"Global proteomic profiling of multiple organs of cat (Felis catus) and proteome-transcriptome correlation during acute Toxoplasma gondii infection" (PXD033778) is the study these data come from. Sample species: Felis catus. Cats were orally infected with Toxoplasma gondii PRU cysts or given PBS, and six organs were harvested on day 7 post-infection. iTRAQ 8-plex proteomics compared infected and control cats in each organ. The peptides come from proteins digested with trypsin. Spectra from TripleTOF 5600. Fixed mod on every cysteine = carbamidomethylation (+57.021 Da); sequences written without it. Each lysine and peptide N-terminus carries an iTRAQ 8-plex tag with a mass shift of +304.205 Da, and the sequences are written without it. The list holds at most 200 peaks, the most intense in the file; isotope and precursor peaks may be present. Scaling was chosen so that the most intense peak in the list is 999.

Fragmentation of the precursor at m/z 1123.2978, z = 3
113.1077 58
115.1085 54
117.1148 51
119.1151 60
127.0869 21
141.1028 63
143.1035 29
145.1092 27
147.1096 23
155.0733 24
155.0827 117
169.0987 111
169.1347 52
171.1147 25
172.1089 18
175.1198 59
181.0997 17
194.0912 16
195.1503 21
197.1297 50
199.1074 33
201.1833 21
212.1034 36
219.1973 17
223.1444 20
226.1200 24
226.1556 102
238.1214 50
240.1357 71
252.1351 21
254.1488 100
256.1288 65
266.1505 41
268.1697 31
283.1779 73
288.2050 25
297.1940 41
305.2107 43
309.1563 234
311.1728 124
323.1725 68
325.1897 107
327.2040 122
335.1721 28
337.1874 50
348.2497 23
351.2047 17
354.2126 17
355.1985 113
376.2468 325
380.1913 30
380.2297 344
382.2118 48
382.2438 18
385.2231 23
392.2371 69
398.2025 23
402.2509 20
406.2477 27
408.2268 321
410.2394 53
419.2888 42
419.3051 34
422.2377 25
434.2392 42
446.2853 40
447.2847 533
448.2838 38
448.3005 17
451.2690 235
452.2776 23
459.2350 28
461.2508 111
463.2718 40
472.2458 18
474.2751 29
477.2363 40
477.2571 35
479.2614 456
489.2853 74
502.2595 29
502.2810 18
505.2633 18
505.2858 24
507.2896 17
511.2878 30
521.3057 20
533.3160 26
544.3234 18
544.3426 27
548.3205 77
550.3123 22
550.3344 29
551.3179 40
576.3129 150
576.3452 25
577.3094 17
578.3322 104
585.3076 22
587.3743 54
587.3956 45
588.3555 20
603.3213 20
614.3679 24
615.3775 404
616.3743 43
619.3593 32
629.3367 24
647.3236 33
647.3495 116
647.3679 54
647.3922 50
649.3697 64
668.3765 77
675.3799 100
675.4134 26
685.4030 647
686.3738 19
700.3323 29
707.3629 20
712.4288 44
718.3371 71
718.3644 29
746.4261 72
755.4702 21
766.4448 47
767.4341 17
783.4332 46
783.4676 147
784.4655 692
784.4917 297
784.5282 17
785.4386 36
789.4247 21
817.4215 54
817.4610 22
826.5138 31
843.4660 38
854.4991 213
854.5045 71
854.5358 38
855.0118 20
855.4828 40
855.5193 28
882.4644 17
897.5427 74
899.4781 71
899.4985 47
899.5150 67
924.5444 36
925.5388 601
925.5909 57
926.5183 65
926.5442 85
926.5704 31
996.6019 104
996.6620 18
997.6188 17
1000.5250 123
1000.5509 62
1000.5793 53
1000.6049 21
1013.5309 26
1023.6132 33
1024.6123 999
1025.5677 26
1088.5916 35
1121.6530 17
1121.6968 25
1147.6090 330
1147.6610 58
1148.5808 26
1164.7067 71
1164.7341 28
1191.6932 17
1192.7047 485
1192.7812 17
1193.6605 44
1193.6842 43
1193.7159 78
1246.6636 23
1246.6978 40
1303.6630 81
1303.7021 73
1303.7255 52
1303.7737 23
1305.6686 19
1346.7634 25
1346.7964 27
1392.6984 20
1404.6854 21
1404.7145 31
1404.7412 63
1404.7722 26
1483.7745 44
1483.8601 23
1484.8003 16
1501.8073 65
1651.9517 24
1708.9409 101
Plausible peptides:
1. AAPAPAAAVPAPGPGVAPVPTGVFTDVPVSNIR, 99%
Modifications: only the fixed ones
Formula: C147[13C]7H247N40[15N]O43
Theoretical neutral mass: 3366.8607 Da
Error: +3.2 ppm
Explained intensity: 62%
Bonds covered: 26 of 32
Protein: Acetyltransferase component of pyruvate dehydrogenase complex (DLAT, A0ABI7ZC99)
Protein positions: 397-429
Organism: Felis catus
Neutral mass: 3366.872 Da
Order not fixed by the main ion series: P12-G13, P14-V19
Fragment annotation: y1 = 175.1198; y2 = 288.2050; y3 = 402.2509; y4 = 489.2853; y5 = 588.3555; y6 = 685.4030; y7 = 784.4655; y8 = 899.4985; y9 = 1000.5509; y10 = 1147.6090; y11 = 1246.6978; y12 = 1303.7021; y13 = 1404.7412; y14 = 1501.8073; y22^2 = 1088.5916; b1 = 376.2468; b2 = 447.2847; b3 = 544.3426; b4 = 615.3775; b5 = 712.4288; b6 = 783.4676; b7 = 854.5045; b8 = 925.5388; b9 = 1024.6123; b10 = 1121.6530; b11 = 1192.7047; b13 = 1346.7634; y3-NH3 = 385.2231; y4-NH3 = 472.2458; y6-NH3 = 668.3765; y7-H2O = 766.4448; y7-NH3 = 767.4341; y8-NH3 = 882.4644; y14-H2O = 1483.7745; y14-NH3 = 1484.8003; a1 = 348.2497; a2 = 419.2888; a6 = 755.4702; a7 = 826.5138; a8 = 897.5427; a11 = 1164.7067; int(PG-CO) = 127.0869; int(AP-CO) = 141.1028; int(PG) = 155.0827; int(AP) = 169.0987; int(VP-CO) = 169.1347; int(AV) = 171.1147; int(VP) = 197.1297; int(PT) = 199.1074; int(GPG) = 212.1034; int(APG) = 226.1200; int(APA) = 240.1357; int(PGP) = 252.1351; int(PGV) = 254.1488; int(PTG) = 256.1288; int(PAP) = 266.1505; int(PGPG) = 309.1563; int(APAA) = 311.1728; int(PAPG) = 323.1725; int(PGVA) = 325.1897; int(APAP) = 337.1874; int(VPTG) = 355.1985; int(PVSN) = 398.2025; int(PAPAA) = 408.2268; int(PAAAV) = 410.2394; int(PGVAP) = 422.2377; int(PAPAAA) = 479.2614; int(PAAAVP) = 507.2896; int(PVSNI) = 511.2878; int(PGVAPV) = 521.3057; int(PVPTGV) = 551.3179; tag ion = 305.2107; reporter ion = 113.1077; reporter ion = 115.1085; reporter ion = 117.1148; reporter ion = 119.1151; b2+i = 448.2838; b8+i = 926.5442